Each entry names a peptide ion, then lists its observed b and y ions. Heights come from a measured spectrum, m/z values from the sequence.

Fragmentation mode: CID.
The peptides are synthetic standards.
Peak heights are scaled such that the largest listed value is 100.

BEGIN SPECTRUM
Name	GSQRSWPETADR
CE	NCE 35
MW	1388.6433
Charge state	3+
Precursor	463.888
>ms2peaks
> m_z: 145.061, rel_int: 1, annotation: b2
> m_z: 175.119, rel_int: 5, annotation: y1
> m_z: 181.095, rel_int: 1, annotation: y3(2+)
> m_z: 215.114, rel_int: 1, annotation: b4(2+)
> m_z: 231.619, rel_int: 1, annotation: y4(2+)
> m_z: 258.630, rel_int: 1, annotation: b5(2+)
> m_z: 273.119, rel_int: 1, annotation: b3
> m_z: 290.146, rel_int: 2, annotation: y2
> m_z: 296.140, rel_int: 1, annotation: y5(2+)
> m_z: 344.667, rel_int: 100, annotation: y6(2+)
> m_z: 351.670, rel_int: 54, annotation: b6(2+)
> m_z: 361.183, rel_int: 7, annotation: y3
> m_z: 400.196, rel_int: 14, annotation: b7(2+)
> m_z: 429.220, rel_int: 7, annotation: b4
> m_z: 437.706, rel_int: 4, annotation: y7(2+)
> m_z: 462.231, rel_int: 1, annotation: y4
> m_z: 464.717, rel_int: 1, annotation: b8(2+)
> m_z: 481.222, rel_int: 1, annotation: y8(2+)
> m_z: 515.241, rel_int: 8, annotation: b9(2+)
> m_z: 516.253, rel_int: 4, annotation: b5
> m_z: 550.760, rel_int: 3, annotation: b10(2+)
> m_z: 559.273, rel_int: 5, annotation: y9(2+)
> m_z: 591.273, rel_int: 11, annotation: y5
> m_z: 608.273, rel_int: 2, annotation: b11(2+)
> m_z: 623.302, rel_int: 11, annotation: y10(2+)
> m_z: 666.818, rel_int: 1, annotation: y11(2+)
> m_z: 688.326, rel_int: 42, annotation: y6
> m_z: 702.332, rel_int: 60, annotation: b6
> m_z: 799.385, rel_int: 1, annotation: b7
> m_z: 874.405, rel_int: 1, annotation: y7
> m_z: 928.427, rel_int: 1, annotation: b8
> m_z: 961.437, rel_int: 1, annotation: y8
> m_z: 1029.475, rel_int: 1, annotation: b9
END SPECTRUM

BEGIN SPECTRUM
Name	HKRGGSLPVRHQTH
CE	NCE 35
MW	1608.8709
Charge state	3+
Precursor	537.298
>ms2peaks
> m_z: 156.077, rel_int: 8, annotation: y1
> m_z: 193.095, rel_int: 1, annotation: y3(2+)
> m_z: 257.124, rel_int: 4, annotation: y2
> m_z: 266.161, rel_int: 3, annotation: b2
> m_z: 368.714, rel_int: 24, annotation: b7(2+)
> m_z: 417.241, rel_int: 12, annotation: b8(2+)
> m_z: 437.736, rel_int: 10, annotation: y7(2+)
> m_z: 522.242, rel_int: 100, annotation: y4
> m_z: 613.355, rel_int: 27, annotation: b11(2+)
> m_z: 623.337, rel_int: 2, annotation: b6
> m_z: 672.866, rel_int: 7, annotation: y12(2+)
> m_z: 677.384, rel_int: 48, annotation: b12(2+)
> m_z: 678.343, rel_int: 14, annotation: y5
> m_z: 727.908, rel_int: 61, annotation: b13(2+)
> m_z: 736.421, rel_int: 19, annotation: b7
> m_z: 736.913, rel_int: 15, annotation: y13(2+)
> m_z: 777.411, rel_int: 1, annotation: y6
> m_z: 874.464, rel_int: 4, annotation: y7
> m_z: 932.542, rel_int: 1, annotation: b9
> m_z: 1088.644, rel_int: 2, annotation: b10
END SPECTRUM

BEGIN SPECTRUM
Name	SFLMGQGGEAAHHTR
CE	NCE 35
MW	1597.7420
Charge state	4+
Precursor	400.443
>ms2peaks
> m_z: 175.119, rel_int: 1, annotation: y1
> m_z: 207.116, rel_int: 20, annotation: y3(2+)
> m_z: 235.108, rel_int: 18, annotation: b2
> m_z: 274.472, rel_int: 1, annotation: y7(3+)
> m_z: 275.646, rel_int: 1, annotation: y4(2+)
> m_z: 276.167, rel_int: 1, annotation: y2
> m_z: 293.479, rel_int: 4, annotation: y8(3+)
> m_z: 311.164, rel_int: 1, annotation: y5(2+)
> m_z: 312.486, rel_int: 16, annotation: y9(3+)
> m_z: 346.683, rel_int: 6, annotation: y6(2+)
> m_z: 348.192, rel_int: 14, annotation: b3
> m_z: 355.172, rel_int: 5, annotation: y10(3+)
> m_z: 374.180, rel_int: 16, annotation: y11(3+)
> m_z: 411.204, rel_int: 6, annotation: y7(2+)
> m_z: 413.226, rel_int: 1, annotation: y3
> m_z: 417.860, rel_int: 17, annotation: y12(3+)
> m_z: 439.715, rel_int: 15, annotation: y8(2+)
> m_z: 441.868, rel_int: 1, annotation: b13(3+)
> m_z: 455.554, rel_int: 97, annotation: y13(3+)
> m_z: 468.226, rel_int: 100, annotation: y9(2+)
> m_z: 479.232, rel_int: 11, annotation: b4
> m_z: 504.577, rel_int: 2, annotation: y14(3+)
> m_z: 532.255, rel_int: 1, annotation: y10(2+)
> m_z: 536.254, rel_int: 4, annotation: b5
> m_z: 550.284, rel_int: 1, annotation: y4
> m_z: 560.766, rel_int: 13, annotation: y11(2+)
> m_z: 621.322, rel_int: 1, annotation: y5
> m_z: 626.286, rel_int: 1, annotation: y12(2+)
> m_z: 662.299, rel_int: 1, annotation: b13(2+)
> m_z: 664.312, rel_int: 2, annotation: b6
> m_z: 721.334, rel_int: 1, annotation: b7
> m_z: 778.355, rel_int: 1, annotation: b8
> m_z: 907.398, rel_int: 1, annotation: b9
END SPECTRUM

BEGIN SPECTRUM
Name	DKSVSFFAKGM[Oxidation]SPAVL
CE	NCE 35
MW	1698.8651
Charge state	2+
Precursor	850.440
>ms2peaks
> m_z: 244.129, rel_int: 1, annotation: b2
> m_z: 302.207, rel_int: 1, annotation: y3
> m_z: 331.161, rel_int: 2, annotation: b3
> m_z: 399.260, rel_int: 9, annotation: y4
> m_z: 430.230, rel_int: 8, annotation: b4
> m_z: 445.244, rel_int: 1, annotation: y9(2+)
> m_z: 486.292, rel_int: 4, annotation: y5
> m_z: 517.262, rel_int: 4, annotation: b5
> m_z: 534.280, rel_int: 1, annotation: b10(2+)
> m_z: 592.313, rel_int: 1, annotation: y11(2+)
> m_z: 633.328, rel_int: 2, annotation: y6
> m_z: 651.313, rel_int: 1, annotation: b12(2+)
> m_z: 664.330, rel_int: 10, annotation: b6
> m_z: 685.363, rel_int: 1, annotation: y13(2+)
> m_z: 690.349, rel_int: 7, annotation: y7
> m_z: 699.840, rel_int: 2, annotation: b13(2+)
> m_z: 728.879, rel_int: 4, annotation: y14(2+)
> m_z: 735.358, rel_int: 18, annotation: b14(2+)
> m_z: 784.893, rel_int: 100, annotation: b15(2+)
> m_z: 792.926, rel_int: 37, annotation: y15(2+)
> m_z: 811.398, rel_int: 16, annotation: b7
> m_z: 818.444, rel_int: 87, annotation: y8
END SPECTRUM

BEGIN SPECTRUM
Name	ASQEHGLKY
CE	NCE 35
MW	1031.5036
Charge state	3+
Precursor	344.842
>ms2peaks
> m_z: 159.076, rel_int: 25, annotation: b2
> m_z: 182.081, rel_int: 12, annotation: y1
> m_z: 212.134, rel_int: 1, annotation: y3(2+)
> m_z: 277.122, rel_int: 3, annotation: b5(2+)
> m_z: 287.135, rel_int: 4, annotation: b3
> m_z: 305.633, rel_int: 2, annotation: b6(2+)
> m_z: 310.176, rel_int: 2, annotation: y2
> m_z: 362.175, rel_int: 1, annotation: b7(2+)
> m_z: 373.695, rel_int: 14, annotation: y6(2+)
> m_z: 416.178, rel_int: 2, annotation: b4
> m_z: 423.260, rel_int: 1, annotation: y3
> m_z: 426.222, rel_int: 9, annotation: b8(2+)
> m_z: 437.725, rel_int: 71, annotation: y7(2+)
> m_z: 480.282, rel_int: 9, annotation: y4
> m_z: 481.241, rel_int: 100, annotation: y8(2+)
> m_z: 553.237, rel_int: 1, annotation: b5
> m_z: 610.258, rel_int: 1, annotation: b6
> m_z: 617.341, rel_int: 1, annotation: y5
> m_z: 723.342, rel_int: 1, annotation: b7
> m_z: 746.383, rel_int: 1, annotation: y6
END SPECTRUM